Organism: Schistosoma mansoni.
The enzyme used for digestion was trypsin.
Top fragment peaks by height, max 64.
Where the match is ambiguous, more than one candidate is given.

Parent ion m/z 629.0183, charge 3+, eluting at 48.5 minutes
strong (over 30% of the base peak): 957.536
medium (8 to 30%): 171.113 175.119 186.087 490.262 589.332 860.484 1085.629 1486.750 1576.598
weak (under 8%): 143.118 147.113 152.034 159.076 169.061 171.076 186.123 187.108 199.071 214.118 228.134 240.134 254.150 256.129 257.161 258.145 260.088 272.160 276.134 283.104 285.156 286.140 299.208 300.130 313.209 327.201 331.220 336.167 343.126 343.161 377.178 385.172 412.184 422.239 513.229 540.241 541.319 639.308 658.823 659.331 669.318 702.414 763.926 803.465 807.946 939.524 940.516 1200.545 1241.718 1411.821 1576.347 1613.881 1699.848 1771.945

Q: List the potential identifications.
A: LGTSDGLGVKPGTIVLSDR (99%)

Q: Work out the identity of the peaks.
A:
- y1 +R, 175.119
- y3 +SD, 377.178
- y4 +L, 490.262
- y5 +V, 589.332
- y6 +I, 702.414
- y7 +T, 803.465
- y8 +G, 860.484
- y9 +P, 957.536
- y10 +K, 1085.629
- y12 +GV, 1241.718
- y14 +GL, 1411.821
- y15++ +D, 763.926
- y16 +S, 1613.881
- y18 +GT, 1771.945
- b2 +LG, 171.113
- b3 +T, 272.160
- y9-H2O, 939.524
- y9-NH3, 940.516
- b3-H2O, 254.150
- b6-H2O, 513.229
- a2, 143.118
- GT internal, 159.076
- GLG internal, 228.134
- PGT internal, 256.129
- SDG internal, 260.088
- DGL internal, 286.140
- GLGV internal, 327.201
- DGLG internal, 343.161

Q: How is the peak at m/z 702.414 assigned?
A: The peak at m/z 702.414 is the ion y6, which here means the last 6 residues (IVLSDR), charge 1+.

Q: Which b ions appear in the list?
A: b2 and b3.

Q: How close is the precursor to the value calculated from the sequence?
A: The calculated m/z is 629.0178, so the error is +0.8 ppm.